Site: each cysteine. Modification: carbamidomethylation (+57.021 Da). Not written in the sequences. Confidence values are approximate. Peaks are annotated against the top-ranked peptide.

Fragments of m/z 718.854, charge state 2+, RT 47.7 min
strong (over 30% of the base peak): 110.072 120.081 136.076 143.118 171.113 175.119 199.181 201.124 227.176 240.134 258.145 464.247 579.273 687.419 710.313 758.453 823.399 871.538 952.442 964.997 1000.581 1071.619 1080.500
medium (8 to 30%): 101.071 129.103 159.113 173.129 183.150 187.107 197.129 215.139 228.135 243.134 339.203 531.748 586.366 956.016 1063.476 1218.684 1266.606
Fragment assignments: {"y1": 175.119, "y4": 464.247, "y5": 579.273, "y6": 710.313, "y7": 823.399, "y8": 952.442, "y9": 1080.500, "y11": 1266.606, "b2": 171.113, "b3": 258.145, "y9-17": 1063.476, "y9-18(2+)": 531.748, "b3-18": 240.134, "b4-18": 339.203, "a2": 143.118, "int. SV-28": 159.113, "int. LS-28": 173.129, "int. SV": 187.107, "int. LS": 201.124, "int. EL-28": 215.139, "int. VQ": 228.135, "int. EL": 243.134, "immonium Q": 101.071}
Proposed peptides:
  GLSVQELMDSTTR (confident)
PTMs: none
Formula: C58H101N17O23S
Theoretical neutral mass: 1435.6977 Da
Intensity explained: 54%
Cleavages seen: 9 of 12
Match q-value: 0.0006
Source protein: Inosine-5'-monophosphate dehydrogenase 4 (IMD4, P50094)
Peptide ends: one end was not made by the enzyme
Order not fixed by the main ion series: G1-L2, S10-T12

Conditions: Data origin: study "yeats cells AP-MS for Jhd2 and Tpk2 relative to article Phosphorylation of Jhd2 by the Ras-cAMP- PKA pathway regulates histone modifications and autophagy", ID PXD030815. The origin of the sample is Saccharomyces cerevisiae. Experimental condition: material: affinity-purified protein complexes from cell lysate; medium: YPD rich medium; time: grown to OD600 1.0; extract: anti-FLAG or IgG bead affinity purification, on-bead trypsin digest. Enzyme: trypsin. Tandem mass spectra were obtained on Q Exactive HF by means of HCD fragmentation.